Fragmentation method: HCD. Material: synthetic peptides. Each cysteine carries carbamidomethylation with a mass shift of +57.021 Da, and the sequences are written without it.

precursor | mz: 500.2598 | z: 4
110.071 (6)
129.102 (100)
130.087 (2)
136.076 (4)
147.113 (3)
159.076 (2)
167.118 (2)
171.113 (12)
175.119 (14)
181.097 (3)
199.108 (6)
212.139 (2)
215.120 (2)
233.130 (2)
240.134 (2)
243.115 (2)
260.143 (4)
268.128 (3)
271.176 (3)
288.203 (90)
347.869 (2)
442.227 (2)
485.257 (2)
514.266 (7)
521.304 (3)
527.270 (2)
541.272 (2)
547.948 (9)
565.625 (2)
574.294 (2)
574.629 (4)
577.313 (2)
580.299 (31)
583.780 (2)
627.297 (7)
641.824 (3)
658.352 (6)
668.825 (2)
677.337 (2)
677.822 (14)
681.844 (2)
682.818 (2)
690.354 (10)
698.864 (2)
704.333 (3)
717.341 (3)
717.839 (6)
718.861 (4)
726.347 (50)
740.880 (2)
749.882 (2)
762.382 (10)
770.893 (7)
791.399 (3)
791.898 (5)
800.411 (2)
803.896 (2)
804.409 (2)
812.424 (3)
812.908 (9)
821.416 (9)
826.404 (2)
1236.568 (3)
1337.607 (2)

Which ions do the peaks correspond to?
m/z 175.119: y1
m/z 288.203: y2
m/z 658.352: y6
m/z 521.304: y9++
m/z 347.869: y9+++
m/z 698.864: y12++
m/z 485.257: y13+++
m/z 770.893: y14++
m/z 514.266: y14+++
m/z 821.416: y15++
m/z 547.948: y15+++
m/z 580.299: y16+++
m/z 260.143: b2
m/z 271.176: y2-NH3
m/z 577.313: y10-NH3++
m/z 641.824: y11-NH3++
m/z 690.354: y12-NH3++
m/z 718.861: y13-NH3++
m/z 762.382: y14-NH3++
m/z 812.908: y15-NH3++
m/z 243.115: b2-NH3
m/z 527.270: b5-H2O
m/z 583.780: b11-H2O++
m/z 159.076: int(AS)
m/z 171.113: int(PT-CO)
m/z 181.097: int(PT-H2O)
m/z 199.108: int(PT)

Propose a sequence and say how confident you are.
MKPTSGPEEARRPASDIR, 0.99